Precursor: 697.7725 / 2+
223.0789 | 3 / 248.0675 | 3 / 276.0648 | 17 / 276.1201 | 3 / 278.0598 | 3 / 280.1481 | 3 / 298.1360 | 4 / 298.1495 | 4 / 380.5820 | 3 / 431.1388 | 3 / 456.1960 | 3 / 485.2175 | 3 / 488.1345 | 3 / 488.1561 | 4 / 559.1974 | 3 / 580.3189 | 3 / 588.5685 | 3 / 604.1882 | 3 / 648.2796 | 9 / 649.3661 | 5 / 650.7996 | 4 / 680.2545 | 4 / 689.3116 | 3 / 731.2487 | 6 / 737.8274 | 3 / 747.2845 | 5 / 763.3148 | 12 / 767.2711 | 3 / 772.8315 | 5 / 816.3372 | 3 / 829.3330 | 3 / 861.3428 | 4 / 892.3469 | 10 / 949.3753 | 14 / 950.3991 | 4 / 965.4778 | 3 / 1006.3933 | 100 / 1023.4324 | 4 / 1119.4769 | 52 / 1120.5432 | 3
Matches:
1. DC[Carbamidomethyl]LGGEDEQDEK (confidence 0.99)
Chemical formula: C53H83N15O27S | Mass error: +0.1 ppm | Share of listed intensity explained: 67% | Backbone bonds with an ion: 6 of 11 | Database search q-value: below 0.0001 | Order taken from the database: D1-C2, E8-K12
Interpreted peaks: 1006.3933 -> y9, 1119.4769 -> y10, 276.0648 -> b2, 949.3753 -> y8, 763.3148 -> y6, 892.3469 -> y7, 648.2796 -> y5, 248.0675 -> a2, 431.1388 -> int GEDE

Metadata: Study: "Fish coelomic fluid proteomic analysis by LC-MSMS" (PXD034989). The proteins were cleaved with trypsin. Measurements were performed with timsTOF Pro as the instrument.